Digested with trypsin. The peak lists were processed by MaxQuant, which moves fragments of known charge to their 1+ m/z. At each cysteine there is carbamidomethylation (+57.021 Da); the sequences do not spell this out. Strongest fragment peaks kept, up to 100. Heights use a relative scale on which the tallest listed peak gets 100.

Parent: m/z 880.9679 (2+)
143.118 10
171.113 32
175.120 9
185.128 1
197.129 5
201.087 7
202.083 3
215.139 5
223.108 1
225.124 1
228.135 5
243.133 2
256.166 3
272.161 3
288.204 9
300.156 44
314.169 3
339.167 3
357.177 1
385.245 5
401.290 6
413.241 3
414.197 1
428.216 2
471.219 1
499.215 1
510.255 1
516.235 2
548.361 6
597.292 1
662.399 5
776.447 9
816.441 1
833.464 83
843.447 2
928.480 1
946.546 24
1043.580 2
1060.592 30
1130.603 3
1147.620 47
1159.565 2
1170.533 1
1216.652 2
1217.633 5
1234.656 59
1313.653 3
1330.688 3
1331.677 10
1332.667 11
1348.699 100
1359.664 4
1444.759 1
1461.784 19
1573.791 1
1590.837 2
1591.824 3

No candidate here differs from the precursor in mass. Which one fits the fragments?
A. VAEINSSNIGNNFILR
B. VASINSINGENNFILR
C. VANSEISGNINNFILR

A, namely VAEINSSNIGNNFILR. The counts of b and y ions that match are 18 for A, 8 for B and 10 for C.

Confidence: confident
Peak identities:
- 175.120: y1
- 288.204: y2
- 401.290: y3
- 548.361: y4
- 662.399: y5
- 776.447: y6
- 833.464: y7
- 946.546: y8
- 1060.592: y9
- 1147.620: y10
- 1234.656: y11
- 1348.699: y12
- 1461.784: y13
- 1590.837: y14
- 171.113: b2
- 300.156: b3
- 413.241: b4
- 928.480: b9
- 816.441: y7-NH3
- 1130.603: y10-NH3
- 1216.652: y11-H2O
- 1217.633: y11-NH3
- 1330.688: y12-H2O
- 1331.677: y12-NH3
- 1444.759: y13-NH3
- 1573.791: y14-NH3
- 510.255: b5-NH3
- 597.292: b6-NH3
- 143.118: a2
- 272.161: a3
- 385.245: a4
- 201.087: int(AE)
- 202.083: int(NS)
- 215.139: int(EI-CO)
- 225.124: int(EI-H2O)
- 228.135: int(IN)
- 243.133: int(EI)
- 314.169: int(AEI)
- 339.167: int(EIN-H2O)
- 357.177: int(EIN)
- 428.216: int(AEIN)